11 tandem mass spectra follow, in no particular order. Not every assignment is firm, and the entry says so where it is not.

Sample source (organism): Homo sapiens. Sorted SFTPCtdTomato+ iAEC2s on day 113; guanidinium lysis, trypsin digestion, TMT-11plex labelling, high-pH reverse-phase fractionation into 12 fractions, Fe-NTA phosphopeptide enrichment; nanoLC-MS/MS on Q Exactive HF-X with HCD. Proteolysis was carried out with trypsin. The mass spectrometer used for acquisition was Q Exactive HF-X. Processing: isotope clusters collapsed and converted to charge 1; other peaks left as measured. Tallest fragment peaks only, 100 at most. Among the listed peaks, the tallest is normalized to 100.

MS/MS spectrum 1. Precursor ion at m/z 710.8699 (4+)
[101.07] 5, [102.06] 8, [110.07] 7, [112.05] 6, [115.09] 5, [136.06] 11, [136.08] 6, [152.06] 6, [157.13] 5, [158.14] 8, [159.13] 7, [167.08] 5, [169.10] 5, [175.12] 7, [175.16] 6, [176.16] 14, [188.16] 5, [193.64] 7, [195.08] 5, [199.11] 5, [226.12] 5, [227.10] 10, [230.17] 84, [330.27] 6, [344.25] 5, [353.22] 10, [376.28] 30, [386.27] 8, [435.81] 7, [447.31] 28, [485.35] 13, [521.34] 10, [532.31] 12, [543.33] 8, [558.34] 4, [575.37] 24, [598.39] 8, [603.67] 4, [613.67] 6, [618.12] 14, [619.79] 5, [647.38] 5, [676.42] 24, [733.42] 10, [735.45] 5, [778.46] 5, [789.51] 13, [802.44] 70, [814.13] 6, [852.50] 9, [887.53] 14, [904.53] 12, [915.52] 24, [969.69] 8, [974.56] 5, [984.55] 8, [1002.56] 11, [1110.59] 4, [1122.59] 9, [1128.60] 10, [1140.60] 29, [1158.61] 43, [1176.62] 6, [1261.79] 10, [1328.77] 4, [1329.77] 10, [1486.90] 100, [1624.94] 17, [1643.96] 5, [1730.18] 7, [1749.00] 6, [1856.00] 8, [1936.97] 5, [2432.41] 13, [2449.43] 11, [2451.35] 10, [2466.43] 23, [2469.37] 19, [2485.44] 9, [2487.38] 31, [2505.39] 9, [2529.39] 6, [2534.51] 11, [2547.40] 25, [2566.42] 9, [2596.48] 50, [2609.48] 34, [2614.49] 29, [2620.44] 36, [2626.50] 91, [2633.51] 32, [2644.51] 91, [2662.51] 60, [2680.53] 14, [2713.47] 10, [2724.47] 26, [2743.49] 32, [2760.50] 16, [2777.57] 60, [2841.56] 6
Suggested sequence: [+229.1629]-RYPSS[+79.9663]ISSS[+79.9663]PQK[+229.1629]DLTQAK[+229.1629]
Match probability: 0.40
Next best: [+229.1629]-RYPSSISS[+79.9663]S[+79.9663]PQK[+229.1629]DLTQAK[+229.1629] [0.35]; [+229.1629]-RYPSSIS[+79.9663]SS[+79.9663]PQK[+229.1629]DLTQAK[+229.1629] [0.20]
Neutral mass: 2839.450 Da
Peak labels, assuming the first:
ion	m/z
y1 +K[+229.1629]	376.28
y2 +A	447.31
y3 +Q	575.37
y4 +T	676.42
y5 +L	789.51
y6 +D	904.53
y7 +K[+229.1629]	1261.79
y9 +PQ	1486.90
b1 +[+229.1629]-R	386.27
b1++	193.64
b4 +YPS	733.42
y3-NH3	558.34
y9-NH3++	735.45
y10-H3PO4++	778.46
b2-NH3	532.31
b5-H3PO4	802.44
b6-H3PO4	915.52
b7-H3PO4	1002.56
a2	521.34
Q immonium	101.07
Y immonium	136.08
cleaved tag	230.17

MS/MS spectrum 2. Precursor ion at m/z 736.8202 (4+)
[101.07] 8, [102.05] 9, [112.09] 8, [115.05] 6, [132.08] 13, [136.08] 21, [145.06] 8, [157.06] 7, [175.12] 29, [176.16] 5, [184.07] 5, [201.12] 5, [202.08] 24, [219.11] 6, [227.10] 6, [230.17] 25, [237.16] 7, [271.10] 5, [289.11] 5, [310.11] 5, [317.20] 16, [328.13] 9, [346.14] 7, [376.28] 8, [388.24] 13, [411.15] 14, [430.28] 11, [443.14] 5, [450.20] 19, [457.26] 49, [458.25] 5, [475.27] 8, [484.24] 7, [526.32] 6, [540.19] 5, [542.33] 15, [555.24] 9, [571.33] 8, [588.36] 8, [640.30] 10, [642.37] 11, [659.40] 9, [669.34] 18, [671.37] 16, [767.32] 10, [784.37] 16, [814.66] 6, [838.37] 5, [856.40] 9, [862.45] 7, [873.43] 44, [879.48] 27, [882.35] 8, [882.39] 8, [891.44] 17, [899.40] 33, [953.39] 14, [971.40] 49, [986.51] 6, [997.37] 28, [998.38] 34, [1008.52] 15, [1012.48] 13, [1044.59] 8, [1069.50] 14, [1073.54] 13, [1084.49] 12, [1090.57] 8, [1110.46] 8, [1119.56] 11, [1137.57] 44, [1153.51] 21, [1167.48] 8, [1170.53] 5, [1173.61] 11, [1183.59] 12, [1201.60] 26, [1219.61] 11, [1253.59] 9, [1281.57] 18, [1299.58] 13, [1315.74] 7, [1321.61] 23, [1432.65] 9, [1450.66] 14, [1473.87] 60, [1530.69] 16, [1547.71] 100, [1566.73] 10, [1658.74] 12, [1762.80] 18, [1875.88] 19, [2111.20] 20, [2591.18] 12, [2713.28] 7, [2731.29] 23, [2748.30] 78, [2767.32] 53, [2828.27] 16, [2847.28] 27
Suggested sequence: [+229.1629]-SRS[+79.9663]ESDLSQPES[+79.9663]DEEGYALSGRR
Match probability: 0.98
Precursor error: +1.0 ppm
Cleavages seen: 14 of 22
Neutral mass: 2943.252 Da
Peak labels:
ion	m/z
y1 +R	175.12
y3 +GR	388.24
y4 +S	475.27
y5 +L	588.36
y6 +A	659.40
y8 +GY	879.48
y9 +E	1008.52
y10 +E	1137.57
b1 +[+229.1629]-S	317.20
b2++ +R	237.16
b3 +S[+79.9663]	640.30
b6 +ESD	971.40
b7 +L	1084.49
b9 +SQ	1299.58
y4-H2O	457.26
y4-NH3	458.25
y5-NH3	571.33
y6-NH3	642.37
y8-NH3	862.45
y10-H2O	1119.56
y12-H3PO4	1321.61
y13-H3PO4	1450.66
y14-H3PO4	1547.71
y16-H3PO4	1762.80
y17-H3PO4	1875.88
b3-H3PO4	542.33
b4-H3PO4	671.37
b5-H2O	838.37
b6-H3PO4	873.43
b6-H2O	953.39
b7-H3PO4	986.51
b8-H3PO4	1073.54
b8-H2O	1153.51
b9-H3PO4	1201.60
b9-H2O	1281.57
internal SG	145.06
internal LS	201.12
internal PE	227.10
Q immonium	101.07
E immonium	102.05
R-NH3 immonium	112.09
Y immonium	136.08
cleaved tag	230.17

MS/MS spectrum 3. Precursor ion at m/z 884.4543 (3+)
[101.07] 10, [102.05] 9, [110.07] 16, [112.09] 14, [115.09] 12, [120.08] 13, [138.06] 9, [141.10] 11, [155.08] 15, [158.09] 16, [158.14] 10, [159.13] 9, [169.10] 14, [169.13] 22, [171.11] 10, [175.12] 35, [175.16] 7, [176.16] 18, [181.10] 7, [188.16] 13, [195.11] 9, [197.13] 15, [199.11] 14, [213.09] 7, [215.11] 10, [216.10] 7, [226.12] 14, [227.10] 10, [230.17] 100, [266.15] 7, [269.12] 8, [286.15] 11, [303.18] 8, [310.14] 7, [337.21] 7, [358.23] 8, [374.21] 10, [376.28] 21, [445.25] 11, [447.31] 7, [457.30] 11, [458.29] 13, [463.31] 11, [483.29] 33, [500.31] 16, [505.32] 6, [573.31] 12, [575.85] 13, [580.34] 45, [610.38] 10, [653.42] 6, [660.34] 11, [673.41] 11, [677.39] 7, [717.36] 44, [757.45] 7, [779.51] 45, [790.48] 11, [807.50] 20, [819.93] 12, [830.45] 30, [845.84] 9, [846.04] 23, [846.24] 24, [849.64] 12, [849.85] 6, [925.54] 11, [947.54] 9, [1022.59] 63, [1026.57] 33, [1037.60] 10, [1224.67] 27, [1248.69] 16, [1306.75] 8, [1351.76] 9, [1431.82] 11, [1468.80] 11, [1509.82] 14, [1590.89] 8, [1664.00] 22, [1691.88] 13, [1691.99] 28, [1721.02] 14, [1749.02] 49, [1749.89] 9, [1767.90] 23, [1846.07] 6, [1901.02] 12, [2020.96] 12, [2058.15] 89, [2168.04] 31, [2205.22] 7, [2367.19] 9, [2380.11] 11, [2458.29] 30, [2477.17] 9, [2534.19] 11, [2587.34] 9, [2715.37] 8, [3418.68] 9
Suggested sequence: [+229.1629]-M[+15.9949]GSK[+229.1629]SPGNTS[+79.9663]QPPAFFSK[+229.1629]
Match probability: 0.35
Next best: [+229.1629]-M[+15.9949]GSK[+229.1629]SPGNT[+79.9663]SQPPAFFSK[+229.1629] [0.25]; [+229.1629]-M[+15.9949]GSK[+229.1629]S[+79.9663]PGNTSQPPAFFSK[+229.1629] [0.20]; [+229.1629]-M[+15.9949]GS[+79.9663]K[+229.1629]SPGNTSQPPAFFSK[+229.1629] [0.05]
Neutral mass: 2650.341 Da
Peak labels, assuming the first:
ion	m/z
y1 +K[+229.1629]	376.28
y2 +S	463.31
y3 +F	610.38
y4 +F	757.45
y6 +PA	925.54
y7 +P	1022.59
b5-H2O	947.54
Q immonium	101.07
F immonium	120.08
cleaved tag	230.17

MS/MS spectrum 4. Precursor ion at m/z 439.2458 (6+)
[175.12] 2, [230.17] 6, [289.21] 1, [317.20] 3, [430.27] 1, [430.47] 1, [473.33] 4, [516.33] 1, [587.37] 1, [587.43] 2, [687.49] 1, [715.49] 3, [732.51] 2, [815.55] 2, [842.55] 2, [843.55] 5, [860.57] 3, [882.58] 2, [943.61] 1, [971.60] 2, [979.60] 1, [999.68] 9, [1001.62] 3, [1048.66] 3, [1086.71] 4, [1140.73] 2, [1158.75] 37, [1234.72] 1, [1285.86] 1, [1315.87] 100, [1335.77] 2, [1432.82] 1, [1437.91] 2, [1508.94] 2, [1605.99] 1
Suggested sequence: [+229.1629]-K[+229.1629]QQQEPTGEPS[+79.9663]PK[+229.1629]RPR
Match probability: 0.85
Next best: another sequence or form [0.15]
Precursor error: +0.1 ppm
Cleavages seen: 6 of 15
Neutral mass: 2629.431 Da
Peak labels:
ion	m/z
y1 +R	175.12
y5	882.58
b1 +[+229.1629]-K[+229.1629]	587.43
b2 +Q	715.49
b3 +Q	843.55
b4 +Q	971.60
y7-H3PO4	1048.66
y9-H3PO4	1234.72
y10-H3PO4	1335.77
y11-H3PO4	1432.82
a2	687.49
a3	815.55
a4	943.61
cleaved tag	230.17

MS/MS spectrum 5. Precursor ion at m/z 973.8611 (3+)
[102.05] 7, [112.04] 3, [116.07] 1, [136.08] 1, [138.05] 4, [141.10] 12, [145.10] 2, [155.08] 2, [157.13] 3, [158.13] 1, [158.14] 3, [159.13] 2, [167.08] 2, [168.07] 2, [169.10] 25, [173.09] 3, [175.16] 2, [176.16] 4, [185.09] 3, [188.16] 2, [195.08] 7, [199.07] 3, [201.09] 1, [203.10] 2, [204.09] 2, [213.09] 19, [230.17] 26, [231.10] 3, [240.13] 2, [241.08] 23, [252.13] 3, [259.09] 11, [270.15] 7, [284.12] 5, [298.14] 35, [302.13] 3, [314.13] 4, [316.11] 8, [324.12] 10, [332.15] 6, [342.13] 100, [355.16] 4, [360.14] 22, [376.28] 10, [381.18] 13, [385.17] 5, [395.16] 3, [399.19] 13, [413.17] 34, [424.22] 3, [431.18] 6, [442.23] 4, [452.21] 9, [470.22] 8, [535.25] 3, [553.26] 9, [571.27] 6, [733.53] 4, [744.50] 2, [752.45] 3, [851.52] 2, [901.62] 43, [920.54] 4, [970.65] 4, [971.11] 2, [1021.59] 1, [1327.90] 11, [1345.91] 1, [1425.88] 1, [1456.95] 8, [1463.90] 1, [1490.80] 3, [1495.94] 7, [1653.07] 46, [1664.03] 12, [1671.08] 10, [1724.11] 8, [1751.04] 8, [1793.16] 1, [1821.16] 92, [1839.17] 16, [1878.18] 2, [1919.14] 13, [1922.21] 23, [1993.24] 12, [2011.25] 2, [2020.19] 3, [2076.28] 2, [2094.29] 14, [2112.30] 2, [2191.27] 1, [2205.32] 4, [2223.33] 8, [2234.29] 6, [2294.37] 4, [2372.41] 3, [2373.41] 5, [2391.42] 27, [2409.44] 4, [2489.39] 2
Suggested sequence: [+42.0106]-SETAPAETATPAPVEK[+229.1629]S[+79.9663]PAK[+229.1629]K[+229.1629]
Match probability: 0.99
Precursor error: +0.1 ppm
Cleavages seen: 10 of 20
Neutral mass: 2918.561 Da
Peak labels:
ion	m/z
y1 +K[+229.1629]	376.28
y2 +K[+229.1629]	733.53
y4 +PA	901.62
y6 +K[+229.1629]S[+79.9663]	1425.88
y9 +PVE	1751.04
y11 +PA	1919.14
y12 +T	2020.19
y17	2489.39
b2 +[+42.0106]-SE	259.09
b3 +T	360.14
b4 +A	431.18
y5-H3PO4	970.65
y6-H3PO4	1327.90
y7-H3PO4	1456.95
y9-H3PO4	1653.07
y10-H3PO4	1724.11
y11-H3PO4	1821.16
y12-H3PO4	1922.21
y13-H3PO4	1993.24
y14-H3PO4	2094.29
y15-H3PO4	2223.33
y16-H3PO4	2294.37
y17-H3PO4	2391.42
b2-H2O	241.08
b3-H2O	342.13
b4-H2O	413.17
a1	102.05
a2	231.10
a3	332.15
internal AP-CO	141.10
internal TA-CO	145.10
internal TA-H2O	155.08
internal AP	169.10
internal TA	173.09
internal AE	201.09
internal APA	240.13
internal TAP-H2O	252.13
internal TAP	270.15
internal ETA-H2O	284.12
internal PAE	298.14
internal ETA	302.13
internal ETAP	399.19
internal PAETA	470.22
internal PAETAT	571.27
internal PAPVEK[+229.1629]	851.52
cleaved tag	230.17

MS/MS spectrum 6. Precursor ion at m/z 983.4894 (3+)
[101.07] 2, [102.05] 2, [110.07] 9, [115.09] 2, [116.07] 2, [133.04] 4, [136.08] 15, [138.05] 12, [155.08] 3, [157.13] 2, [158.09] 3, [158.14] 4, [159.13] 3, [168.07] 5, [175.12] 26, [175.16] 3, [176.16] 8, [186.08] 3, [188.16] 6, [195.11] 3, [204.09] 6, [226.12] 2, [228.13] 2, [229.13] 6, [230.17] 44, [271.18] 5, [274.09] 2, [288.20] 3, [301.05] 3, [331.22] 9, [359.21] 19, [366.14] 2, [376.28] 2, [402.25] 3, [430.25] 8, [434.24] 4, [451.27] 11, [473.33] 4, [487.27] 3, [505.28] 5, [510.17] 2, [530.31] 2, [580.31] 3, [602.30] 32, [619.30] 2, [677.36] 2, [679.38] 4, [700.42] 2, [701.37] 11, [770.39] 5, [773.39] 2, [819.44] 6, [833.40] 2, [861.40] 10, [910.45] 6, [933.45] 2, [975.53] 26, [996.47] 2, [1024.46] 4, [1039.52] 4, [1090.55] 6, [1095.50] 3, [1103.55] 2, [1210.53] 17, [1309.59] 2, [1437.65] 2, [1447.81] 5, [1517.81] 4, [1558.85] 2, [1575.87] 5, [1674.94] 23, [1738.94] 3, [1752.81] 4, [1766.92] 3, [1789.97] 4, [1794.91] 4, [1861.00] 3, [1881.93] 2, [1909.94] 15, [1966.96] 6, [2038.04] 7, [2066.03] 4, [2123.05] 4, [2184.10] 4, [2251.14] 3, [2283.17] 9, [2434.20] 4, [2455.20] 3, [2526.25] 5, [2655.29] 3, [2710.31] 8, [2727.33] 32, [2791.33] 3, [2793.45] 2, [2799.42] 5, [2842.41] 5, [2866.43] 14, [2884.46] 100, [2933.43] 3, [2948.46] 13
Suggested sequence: [+229.1629]-EAGDVC[+57.0215]YADVQK[+229.1629]DGVGM[+15.9949]VEYLR
Match probability: 0.99
Precursor error: +0.1 ppm
Cleavages seen: 21 of 21
Neutral mass: 2947.446 Da
Peak labels:
ion	m/z
y1 +R	175.12
y2 +L	288.20
y3 +Y	451.27
y4 +E	580.31
y5 +V	679.38
y9	1039.52
y13	1738.94
b1 +[+229.1629]-E	359.21
b2 +A	430.25
b3 +G	487.27
b4 +D	602.30
b5 +V	701.37
b6 +C[+57.0215]	861.40
b7 +Y	1024.46
b8 +A	1095.50
b9 +D	1210.53
b10 +V	1309.59
b11 +Q	1437.65
b12 +K[+229.1629]	1794.91
b13 +D	1909.94
b14 +G	1966.96
b15 +V	2066.03
b16 +G	2123.05
y1-NH3	158.09
y2-NH3	271.18
y3-NH3	434.24
y7-CH4SO	819.44
y9-CH4SO	975.53
y10-CH4SO	1090.55
y11-CH4SO	1447.81
y12-CH4SO	1575.87
y13-CH4SO	1674.94
y14-CH4SO	1789.97
y15-CH4SO	1861.00
y17-CH4SO	2184.10
y18-CH4SO	2283.17
y20-CH4SO	2455.20
y21-CH4SO	2526.25
b19-CH4SO	2434.20
a1	331.22
a2	402.25
a6	833.40
a7	996.47
a12	1766.92
a13	1881.93
a15	2038.04
p	2948.46
internal C[+57.0215]YAD	510.17
internal K[+229.1629]DG	530.31
internal DVQK[+229.1629]	700.42
Q immonium	101.07
E immonium	102.05
C(cam) immonium	133.04
Y immonium	136.08
cleaved tag	230.17

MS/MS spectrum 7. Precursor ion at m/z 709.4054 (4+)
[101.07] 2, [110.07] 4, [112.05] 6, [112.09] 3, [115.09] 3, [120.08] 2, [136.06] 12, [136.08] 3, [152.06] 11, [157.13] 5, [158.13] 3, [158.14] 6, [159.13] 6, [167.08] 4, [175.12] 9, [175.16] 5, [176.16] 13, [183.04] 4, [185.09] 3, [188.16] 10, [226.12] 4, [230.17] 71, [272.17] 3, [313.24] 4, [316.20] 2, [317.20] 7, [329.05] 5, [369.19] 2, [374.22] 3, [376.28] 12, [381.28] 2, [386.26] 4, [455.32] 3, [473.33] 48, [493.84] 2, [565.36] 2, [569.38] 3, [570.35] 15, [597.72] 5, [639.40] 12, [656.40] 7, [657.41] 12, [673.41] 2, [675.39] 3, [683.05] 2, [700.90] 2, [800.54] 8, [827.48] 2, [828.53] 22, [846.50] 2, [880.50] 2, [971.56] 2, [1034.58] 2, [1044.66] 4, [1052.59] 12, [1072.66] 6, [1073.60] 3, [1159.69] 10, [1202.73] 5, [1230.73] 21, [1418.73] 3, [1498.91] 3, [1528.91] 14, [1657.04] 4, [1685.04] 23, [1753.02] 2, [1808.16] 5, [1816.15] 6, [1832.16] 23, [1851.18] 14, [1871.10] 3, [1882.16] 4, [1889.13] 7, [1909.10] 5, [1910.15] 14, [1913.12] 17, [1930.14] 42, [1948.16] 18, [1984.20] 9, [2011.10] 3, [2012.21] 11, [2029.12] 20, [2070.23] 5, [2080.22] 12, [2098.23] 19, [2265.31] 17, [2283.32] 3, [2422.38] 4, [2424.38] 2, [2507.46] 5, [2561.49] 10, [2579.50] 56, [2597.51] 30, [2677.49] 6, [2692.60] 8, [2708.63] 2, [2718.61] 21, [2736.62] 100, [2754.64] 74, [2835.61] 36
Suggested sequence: [+229.1629]-SGPK[+229.1629]PFSAPK[+229.1629]PQTS[+79.9663]PSPK[+229.1629]
Match probability: 0.55
Next best: [+229.1629]-SGPK[+229.1629]PFSAPK[+229.1629]PQTSPS[+79.9663]PK[+229.1629] [0.30]; [+229.1629]-SGPK[+229.1629]PFSAPK[+229.1629]PQT[+79.9663]SPSPK[+229.1629] [0.10]
Neutral mass: 2833.592 Da
Peak labels, assuming the first:
ion	m/z
y1 +K[+229.1629]	376.28
y2 +P	473.33
y4 +PS	657.41
b1 +[+229.1629]-S	317.20
b2 +G	374.22
b4 +PK[+229.1629]	828.53
b6 +PF	1072.66
b7 +S	1159.69
b8 +A	1230.73
b10 +PK[+229.1629]	1685.04
b12 +PQ	1910.15
y2-H2O	455.32
y3-NH3++	272.17
y4-H2O	639.40
y6-H3PO4	827.48
y8-H3PO4	1052.59
y14-H3PO4	1909.10
b14-H3PO4	2080.22
a4	800.54
a6	1044.66
a8	1202.73
a10	1657.04
a12	1882.16
Q immonium	101.07
F immonium	120.08
cleaved tag	230.17

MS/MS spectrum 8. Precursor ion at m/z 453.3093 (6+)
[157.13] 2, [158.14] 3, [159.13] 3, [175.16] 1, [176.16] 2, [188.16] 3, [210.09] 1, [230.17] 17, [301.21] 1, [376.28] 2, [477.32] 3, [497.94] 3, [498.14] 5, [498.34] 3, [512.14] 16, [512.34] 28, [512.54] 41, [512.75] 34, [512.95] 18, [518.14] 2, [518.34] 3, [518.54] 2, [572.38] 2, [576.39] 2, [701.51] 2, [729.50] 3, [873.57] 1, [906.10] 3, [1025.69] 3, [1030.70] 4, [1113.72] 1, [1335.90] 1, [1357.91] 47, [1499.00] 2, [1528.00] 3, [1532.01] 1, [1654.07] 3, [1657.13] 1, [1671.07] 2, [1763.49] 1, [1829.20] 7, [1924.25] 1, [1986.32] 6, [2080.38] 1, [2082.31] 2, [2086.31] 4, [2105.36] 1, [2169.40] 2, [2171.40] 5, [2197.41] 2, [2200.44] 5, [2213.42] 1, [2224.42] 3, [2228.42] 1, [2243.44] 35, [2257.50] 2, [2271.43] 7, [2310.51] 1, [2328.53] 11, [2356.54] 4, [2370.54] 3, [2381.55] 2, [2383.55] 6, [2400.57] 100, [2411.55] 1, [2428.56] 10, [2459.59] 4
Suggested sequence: [+229.1629]-AAK[+229.1629]PK[+229.1629]SGK[+229.1629]PK[+229.1629]VTK[+229.1629]
Match probability: 0.90
Precursor error: -0.1 ppm
Cleavages seen: 7 of 12
Neutral mass: 2713.812 Da
Peak labels:
ion	m/z
y1 +K[+229.1629]	376.28
y2 +T	477.32
y3 +V	576.39
y5 +PK[+229.1629]	1030.70
y8 +SGK[+229.1629]	1532.01
y10 +PK[+229.1629]	1986.32
b1 +[+229.1629]-A	301.21
b3 +AK[+229.1629]	729.50
a3	701.51
p++	1357.91
cleaved tag	230.17

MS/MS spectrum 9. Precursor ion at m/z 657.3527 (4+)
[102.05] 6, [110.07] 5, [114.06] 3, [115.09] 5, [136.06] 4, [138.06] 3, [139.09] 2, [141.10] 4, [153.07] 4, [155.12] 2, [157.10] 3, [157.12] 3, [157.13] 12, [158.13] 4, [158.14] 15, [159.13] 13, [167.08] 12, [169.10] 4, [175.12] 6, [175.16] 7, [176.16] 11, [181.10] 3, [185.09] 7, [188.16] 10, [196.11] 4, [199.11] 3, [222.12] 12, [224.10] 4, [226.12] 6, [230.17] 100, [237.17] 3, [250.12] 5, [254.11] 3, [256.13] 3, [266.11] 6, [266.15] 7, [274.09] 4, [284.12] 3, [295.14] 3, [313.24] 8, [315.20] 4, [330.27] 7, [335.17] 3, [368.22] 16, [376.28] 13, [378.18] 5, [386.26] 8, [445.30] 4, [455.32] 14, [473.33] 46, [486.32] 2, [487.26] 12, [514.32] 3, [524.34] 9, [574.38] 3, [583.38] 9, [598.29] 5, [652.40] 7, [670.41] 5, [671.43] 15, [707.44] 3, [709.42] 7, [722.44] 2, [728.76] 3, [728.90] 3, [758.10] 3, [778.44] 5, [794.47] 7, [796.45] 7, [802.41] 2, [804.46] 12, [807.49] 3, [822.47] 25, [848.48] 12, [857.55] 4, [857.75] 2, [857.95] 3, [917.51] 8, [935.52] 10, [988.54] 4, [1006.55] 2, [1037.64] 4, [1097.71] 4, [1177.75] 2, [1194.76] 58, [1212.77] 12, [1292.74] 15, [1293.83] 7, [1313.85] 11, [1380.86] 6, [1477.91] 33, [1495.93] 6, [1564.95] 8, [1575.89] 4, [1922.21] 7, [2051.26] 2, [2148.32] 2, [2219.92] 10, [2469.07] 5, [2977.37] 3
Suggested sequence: [+42.0106]-ATS[+79.9663]PQK[+229.1629]SPSVPK[+229.1629]S[+79.9663]PTPK[+229.1629]
Match probability: 0.80
Next best: [+42.0106]-AT[+79.9663]SPQK[+229.1629]SPSVPK[+229.1629]S[+79.9663]PTPK[+229.1629] [0.10]; [+42.0106]-ATSPQK[+229.1629]S[+79.9663]PSVPK[+229.1629]S[+79.9663]PTPK[+229.1629] [0.05]
Neutral mass: 2625.382 Da
Peak labels, assuming the first:
ion	m/z
y1 +K[+229.1629]	376.28
y2 +P	473.33
y2++	237.17
y3 +T	574.38
y4 +P	671.43
y7 +PK[+229.1629]S[+79.9663]	1292.74
y10 +PSV	1575.89
b1 +[+42.0106]-A	114.06
y2-H2O	455.32
y6-H3PO4	1097.71
y7-H3PO4	1194.76
y8-H3PO4	1293.83
y9-H3PO4	1380.86
y10-H3PO4	1477.91
y11-H3PO4	1564.95
y12-H3PO4	1922.21
b3-H3PO4	284.12
internal PQK[+229.1629]	583.38
internal PQK[+229.1629]S	670.41
cleaved tag	230.17

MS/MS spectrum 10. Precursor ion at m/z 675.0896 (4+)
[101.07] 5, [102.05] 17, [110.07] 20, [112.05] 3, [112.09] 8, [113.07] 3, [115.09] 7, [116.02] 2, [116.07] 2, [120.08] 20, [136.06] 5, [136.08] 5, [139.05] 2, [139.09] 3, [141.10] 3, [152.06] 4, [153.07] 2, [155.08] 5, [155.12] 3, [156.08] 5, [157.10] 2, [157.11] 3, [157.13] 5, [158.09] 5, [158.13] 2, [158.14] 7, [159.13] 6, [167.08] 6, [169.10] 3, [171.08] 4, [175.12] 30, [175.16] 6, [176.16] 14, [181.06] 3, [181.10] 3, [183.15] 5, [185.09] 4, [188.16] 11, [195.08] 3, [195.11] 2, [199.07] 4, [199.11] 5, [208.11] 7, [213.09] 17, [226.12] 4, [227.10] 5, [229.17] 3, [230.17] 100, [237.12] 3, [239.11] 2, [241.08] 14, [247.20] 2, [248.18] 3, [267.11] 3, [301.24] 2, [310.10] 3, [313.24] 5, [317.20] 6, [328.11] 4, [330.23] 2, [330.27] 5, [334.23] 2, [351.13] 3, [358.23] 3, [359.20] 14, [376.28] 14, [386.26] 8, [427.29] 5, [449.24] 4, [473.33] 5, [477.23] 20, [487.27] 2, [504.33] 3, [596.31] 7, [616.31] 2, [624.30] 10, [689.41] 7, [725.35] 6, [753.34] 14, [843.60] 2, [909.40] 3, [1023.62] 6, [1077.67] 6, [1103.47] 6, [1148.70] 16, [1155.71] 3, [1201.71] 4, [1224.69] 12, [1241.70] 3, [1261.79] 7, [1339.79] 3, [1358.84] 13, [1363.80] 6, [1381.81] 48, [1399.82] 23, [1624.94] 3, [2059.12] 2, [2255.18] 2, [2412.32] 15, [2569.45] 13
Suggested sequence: [+42.0106]-S[+79.9663]ESSSK[+229.1629]SS[+79.9663]QPLASK[+229.1629]QEK[+229.1629]
Match probability: 0.15
Next best: [+42.0106]-S[+79.9663]ESSSK[+229.1629]S[+79.9663]SQPLASK[+229.1629]QEK[+229.1629] [0.15]; [+42.0106]-S[+79.9663]ESSS[+79.9663]K[+229.1629]SSQPLASK[+229.1629]QEK[+229.1629] [0.10]; [+42.0106]-S[+79.9663]ESS[+79.9663]SK[+229.1629]SSQPLASK[+229.1629]QEK[+229.1629] [0.10]; another sequence or form [0.50]
Neutral mass: 2696.329 Da
Peak labels, assuming the first:
ion	m/z
y1 +K[+229.1629]	376.28
y5	1077.67
y6 +A	1148.70
y7 +L	1261.79
y8 +P	1358.84
b2-H3PO4	241.08
b3-H3PO4	328.11
Q immonium	101.07
E immonium	102.05
cleaved tag	230.17

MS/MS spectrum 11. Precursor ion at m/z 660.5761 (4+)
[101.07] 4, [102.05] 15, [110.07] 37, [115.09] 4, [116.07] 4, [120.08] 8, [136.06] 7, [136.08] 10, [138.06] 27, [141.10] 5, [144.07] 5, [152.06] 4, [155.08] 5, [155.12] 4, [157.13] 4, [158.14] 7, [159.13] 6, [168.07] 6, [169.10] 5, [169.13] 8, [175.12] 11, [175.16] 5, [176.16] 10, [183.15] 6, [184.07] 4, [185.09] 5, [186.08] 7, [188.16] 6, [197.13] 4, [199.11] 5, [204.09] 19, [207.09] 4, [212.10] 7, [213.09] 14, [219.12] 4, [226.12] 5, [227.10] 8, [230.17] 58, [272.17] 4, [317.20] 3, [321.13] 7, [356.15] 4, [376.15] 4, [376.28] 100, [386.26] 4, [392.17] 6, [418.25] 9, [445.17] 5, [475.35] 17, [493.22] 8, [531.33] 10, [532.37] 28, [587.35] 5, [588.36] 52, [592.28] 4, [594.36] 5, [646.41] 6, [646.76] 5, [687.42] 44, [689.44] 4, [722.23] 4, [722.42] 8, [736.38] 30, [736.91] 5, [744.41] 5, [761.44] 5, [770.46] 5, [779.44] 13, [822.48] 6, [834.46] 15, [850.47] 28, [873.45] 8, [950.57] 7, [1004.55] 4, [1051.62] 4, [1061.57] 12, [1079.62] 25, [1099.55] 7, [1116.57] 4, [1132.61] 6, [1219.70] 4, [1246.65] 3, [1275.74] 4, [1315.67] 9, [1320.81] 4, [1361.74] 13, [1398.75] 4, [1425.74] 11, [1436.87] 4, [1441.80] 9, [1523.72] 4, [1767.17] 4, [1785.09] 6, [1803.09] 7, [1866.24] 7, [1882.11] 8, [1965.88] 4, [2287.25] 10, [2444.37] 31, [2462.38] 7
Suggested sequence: [+229.1629]-STIGVM[+15.9949]VTAS[+79.9663]HNPEEDNGVK[+229.1629]
Match probability: 0.55
Next best: [+229.1629]-STIGVM[+15.9949]VT[+79.9663]ASHNPEEDNGVK[+229.1629] [0.45]
Neutral mass: 2638.275 Da
Peak labels, assuming the first:
ion	m/z
y1 +K[+229.1629]	376.28
y2 +V	475.35
y3 +G	532.37
y4 +N	646.41
y5 +D	761.44
y8 +PEE	1116.57
b1 +[+229.1629]-S	317.20
b2 +T	418.25
b3 +I	531.33
b4 +G	588.36
b5 +V	687.42
b6 +M[+15.9949]	834.46
b12	1523.72
y5-NH3	744.41
y6-NH3	873.45
y8-NH3	1099.55
b6-CH4SO	770.46
b12-H3PO4	1425.74
internal PEE	356.15
E immonium	102.05
H immonium	110.07
cleaved tag	230.17